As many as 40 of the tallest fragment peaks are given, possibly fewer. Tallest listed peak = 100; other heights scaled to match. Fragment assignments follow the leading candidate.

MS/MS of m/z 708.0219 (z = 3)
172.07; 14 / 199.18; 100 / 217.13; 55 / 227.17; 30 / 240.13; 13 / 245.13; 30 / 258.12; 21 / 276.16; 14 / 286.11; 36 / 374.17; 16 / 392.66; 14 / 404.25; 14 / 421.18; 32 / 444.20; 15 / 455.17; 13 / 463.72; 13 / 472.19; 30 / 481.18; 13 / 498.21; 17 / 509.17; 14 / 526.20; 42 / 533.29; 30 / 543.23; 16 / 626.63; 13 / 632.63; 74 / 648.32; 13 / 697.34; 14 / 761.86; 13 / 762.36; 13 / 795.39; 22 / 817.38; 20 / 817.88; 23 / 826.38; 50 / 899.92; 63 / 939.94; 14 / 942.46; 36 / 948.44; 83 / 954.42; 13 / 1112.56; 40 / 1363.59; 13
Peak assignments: y2 (276.16), y3 (404.25), y4 (533.29), y5 (648.32), y6 (795.39), y7 (942.46), y9 (1112.56), y12^2 (697.34), y13^2 (761.86), y14^2 (826.38), y15^2 (899.92), y16^2 (948.44), y16^3 (632.63), b2 (227.17), y14-H2O^2 (817.38), y14-NH3^2 (817.88), a2 (199.18), internal PF-CO (217.13), internal PF (245.13), internal PFE (374.17), y13^2 isotope (762.36)
Putative peptide: LIPFEESGHGLFFDEKEK [99%]
Modified residues: none; Theoretical neutral mass: 2121.0419 Da; Precursor error: +0.9 ppm; Intensity explained: 68%; Protein match: Hydrolase (BATR1942_03085, A0ABN3Z6U3); Protein positions: 240-257; Organism: Bacillus atrophaeus; Neutral mass: 2121.044 Da; Order not shown by the fragments: S7-H9, G10-L11, E17-K18

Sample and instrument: This sample is of Bacillus atrophaeus ATCC 9372 origin. Recorded for this sample: strain: ATCC 9372; material: spores; extract: SDS-PAGE single band, trypsin digest. Proteolysis was carried out with trypsin. The data come from Q Exactive HF.